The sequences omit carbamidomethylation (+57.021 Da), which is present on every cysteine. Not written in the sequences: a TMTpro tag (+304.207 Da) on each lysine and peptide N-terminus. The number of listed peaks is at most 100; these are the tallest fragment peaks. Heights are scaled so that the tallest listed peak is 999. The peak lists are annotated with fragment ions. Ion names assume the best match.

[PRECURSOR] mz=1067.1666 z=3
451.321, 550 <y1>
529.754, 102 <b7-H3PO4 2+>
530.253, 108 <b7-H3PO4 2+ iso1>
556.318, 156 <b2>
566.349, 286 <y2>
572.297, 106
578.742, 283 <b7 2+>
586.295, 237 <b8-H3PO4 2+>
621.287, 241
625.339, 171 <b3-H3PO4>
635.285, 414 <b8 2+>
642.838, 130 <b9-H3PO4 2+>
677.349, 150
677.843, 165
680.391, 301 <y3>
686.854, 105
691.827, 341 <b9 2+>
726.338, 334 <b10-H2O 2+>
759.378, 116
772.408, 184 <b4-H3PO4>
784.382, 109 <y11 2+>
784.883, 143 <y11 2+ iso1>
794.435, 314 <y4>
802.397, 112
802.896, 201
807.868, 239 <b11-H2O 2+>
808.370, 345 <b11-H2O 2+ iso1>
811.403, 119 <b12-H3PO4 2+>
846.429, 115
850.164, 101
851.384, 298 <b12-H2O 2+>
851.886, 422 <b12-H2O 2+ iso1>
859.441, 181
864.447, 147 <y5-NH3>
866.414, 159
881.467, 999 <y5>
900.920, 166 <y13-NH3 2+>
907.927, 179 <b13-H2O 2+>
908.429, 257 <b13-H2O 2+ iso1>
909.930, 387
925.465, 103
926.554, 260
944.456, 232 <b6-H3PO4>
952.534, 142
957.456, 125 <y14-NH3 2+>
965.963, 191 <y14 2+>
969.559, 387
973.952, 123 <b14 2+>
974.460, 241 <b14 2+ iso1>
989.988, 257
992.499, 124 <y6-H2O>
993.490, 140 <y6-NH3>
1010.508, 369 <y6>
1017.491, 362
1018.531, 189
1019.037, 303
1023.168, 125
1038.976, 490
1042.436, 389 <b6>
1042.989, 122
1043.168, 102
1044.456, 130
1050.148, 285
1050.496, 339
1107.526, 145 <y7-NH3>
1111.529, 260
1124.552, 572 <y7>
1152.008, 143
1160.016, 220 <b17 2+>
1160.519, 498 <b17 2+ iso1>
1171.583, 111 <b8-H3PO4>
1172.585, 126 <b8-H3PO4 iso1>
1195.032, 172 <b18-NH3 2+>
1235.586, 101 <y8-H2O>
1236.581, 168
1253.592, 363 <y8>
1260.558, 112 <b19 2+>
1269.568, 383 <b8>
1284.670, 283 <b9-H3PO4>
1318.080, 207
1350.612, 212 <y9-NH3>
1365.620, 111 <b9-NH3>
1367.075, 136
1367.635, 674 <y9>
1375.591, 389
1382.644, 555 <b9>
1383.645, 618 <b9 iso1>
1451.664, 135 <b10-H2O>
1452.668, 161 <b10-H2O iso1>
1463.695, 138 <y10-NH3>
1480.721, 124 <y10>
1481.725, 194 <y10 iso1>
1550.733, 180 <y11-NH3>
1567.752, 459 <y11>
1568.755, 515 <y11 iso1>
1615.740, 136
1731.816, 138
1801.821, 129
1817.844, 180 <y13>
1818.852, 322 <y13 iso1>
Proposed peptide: NHS[+79.9663]FGDNIISYSLNENESNNDK
Assignment confidence: very strong
PTMs: phosphorylation on S3
Molecular formula: C120[13C]14H206N33[15N]4O51P
Calculated monoisotopic mass: 3198.4752 Da
Precursor mass error: +0.9 ppm
Source protein: Zinc finger protein, putative (PF3D7_1433400, Q8ILC9)
Residues: 4704-4725
Observed mass: 3198.478 Da
Residues whose order the peaks leave open: N1-H2, S3-D6, S10-Y11

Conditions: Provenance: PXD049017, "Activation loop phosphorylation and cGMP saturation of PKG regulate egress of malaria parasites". The biological material was derived from Plasmodium falciparum 3D7. Experimental condition: strain: 3D7; material: schizonts; treatment: compound 2 for 2 h then washout for 15 min; extract: phosphopeptides (SMOAC TiO2 and Fe-NTA), high pH reversed-phase fraction; tmt mix: PKG-GFP control, pkg T695A and pkg T695E lines (rapamycin treated), 3 biological x 2 technical replicates; fraction: 4. enzyme=trypsin. Fragmentation was carried out by CID, with Orbitrap Eclipse as the instrument.